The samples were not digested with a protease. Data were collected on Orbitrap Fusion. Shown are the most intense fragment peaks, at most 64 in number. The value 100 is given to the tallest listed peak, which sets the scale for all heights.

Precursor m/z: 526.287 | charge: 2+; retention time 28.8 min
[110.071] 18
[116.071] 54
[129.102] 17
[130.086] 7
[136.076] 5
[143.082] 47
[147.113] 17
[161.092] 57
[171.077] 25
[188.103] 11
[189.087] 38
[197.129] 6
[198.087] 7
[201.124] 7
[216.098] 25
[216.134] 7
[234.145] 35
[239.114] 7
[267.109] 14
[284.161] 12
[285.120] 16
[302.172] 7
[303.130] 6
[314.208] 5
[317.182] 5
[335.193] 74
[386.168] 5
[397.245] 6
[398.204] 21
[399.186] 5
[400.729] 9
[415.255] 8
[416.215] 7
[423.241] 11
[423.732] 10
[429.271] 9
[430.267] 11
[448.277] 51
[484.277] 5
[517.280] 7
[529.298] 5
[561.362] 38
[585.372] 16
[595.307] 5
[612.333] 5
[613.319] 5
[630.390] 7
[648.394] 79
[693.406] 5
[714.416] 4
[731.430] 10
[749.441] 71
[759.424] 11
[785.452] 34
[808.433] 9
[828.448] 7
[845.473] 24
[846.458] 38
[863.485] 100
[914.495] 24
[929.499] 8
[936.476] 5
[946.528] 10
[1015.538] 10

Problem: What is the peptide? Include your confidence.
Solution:
1. STNTSLLTSK (prob. 0.99)

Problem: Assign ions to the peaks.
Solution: y1 147.113, y2 234.145, y3 335.193, y4 448.277, y5 561.362, y6 648.394, y7 749.441, y8 863.485, b2 189.087, b3 303.130, y1-H2O 129.102, y1-NH3 130.086, y2-H2O 216.134, y3-H2O 317.182, y4-H2O 430.267, y7-H2O 731.430, y8-H2O 845.473, y8-NH3 846.458, y8-H2O 2+ 423.241, y8-NH3 2+ 423.732, y9-H2O 946.528, b2-H2O 171.077, b3-H2O 285.120, b4-H2O 386.168, a2 161.092, parent-H2O 2+ 517.280, internal TN-CO 188.103, internal TN-H2O 198.087, internal SL 201.124, internal TN 216.098, internal TSL-H2O 284.161, internal TSL 302.172, internal SLL 314.208, internal TSLL 415.255, internal NTSL 416.215
Apparently also in the isolation window: HEAEPVRTL [z=2] - b2 267.109, y5 585.372, y6 714.416, y7 785.452, y8 914.495